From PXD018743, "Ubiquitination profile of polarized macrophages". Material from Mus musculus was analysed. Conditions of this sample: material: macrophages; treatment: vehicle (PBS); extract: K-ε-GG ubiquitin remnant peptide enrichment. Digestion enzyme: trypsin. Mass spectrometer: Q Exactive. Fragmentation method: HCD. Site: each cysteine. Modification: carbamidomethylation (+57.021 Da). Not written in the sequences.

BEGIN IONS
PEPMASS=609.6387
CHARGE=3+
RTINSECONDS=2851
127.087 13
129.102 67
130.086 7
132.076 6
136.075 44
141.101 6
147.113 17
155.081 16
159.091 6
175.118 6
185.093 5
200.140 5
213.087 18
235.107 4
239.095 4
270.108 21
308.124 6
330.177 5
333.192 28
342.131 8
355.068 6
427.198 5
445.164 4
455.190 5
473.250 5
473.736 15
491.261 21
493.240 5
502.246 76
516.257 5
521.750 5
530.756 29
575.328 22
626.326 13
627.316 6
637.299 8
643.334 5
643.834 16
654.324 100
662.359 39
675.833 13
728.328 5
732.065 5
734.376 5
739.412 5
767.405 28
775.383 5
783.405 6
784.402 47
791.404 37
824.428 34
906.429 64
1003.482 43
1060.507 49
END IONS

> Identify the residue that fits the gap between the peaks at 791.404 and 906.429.
For a gap of 115.025, the match is aspartate (D), with residue mass 115.027.

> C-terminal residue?
Residue: lysine (K).

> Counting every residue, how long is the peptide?
Residues: 15.

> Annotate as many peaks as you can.
147.113 [y1+ +K], 333.192 [y2+ +W], 575.328 [y3+ +K(gg)], 662.359 [y4+ +S], 791.404 [y5+ +E], 906.429 [y6+ +D], 1003.482 [y7+ +P], 502.246 [y7++], 1060.507 [y8+ +G], 530.756 [y8++], 200.140 [b2+ +KA], 491.261 [b5+ +FSG], 654.324 [b6+ +Y], 767.405 [b7+ +L], 824.428 [b8+ +G], 129.102 [y1-H2O+], 130.086 [y1-NH3+], 493.240 [y7-H2O++], 521.750 [y8-H2O++], 330.177 [b3-NH3+], 473.250 [b5-H2O+], 637.299 [b6-NH3+], 626.326 [a6+], 739.412 [a7+], 127.087 [internal GP-CO], 155.081 [internal GP], 185.093 [internal PD-CO], 213.087 [internal PD], 235.107 [internal FS], 270.108 [internal GPD], 308.124 [internal SGY], 342.131 [internal PDE], 455.190 [internal FSGY], 516.257 [internal SK(gg)W], 136.075 [imm. Y], 159.091 [imm. W]

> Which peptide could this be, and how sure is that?
KAFSGYLGPDESK(gg)WK
Certainty: 0.99
Alternatives: none

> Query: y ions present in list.
y1, y2, y3, y4, y5, y6, y7 and y8.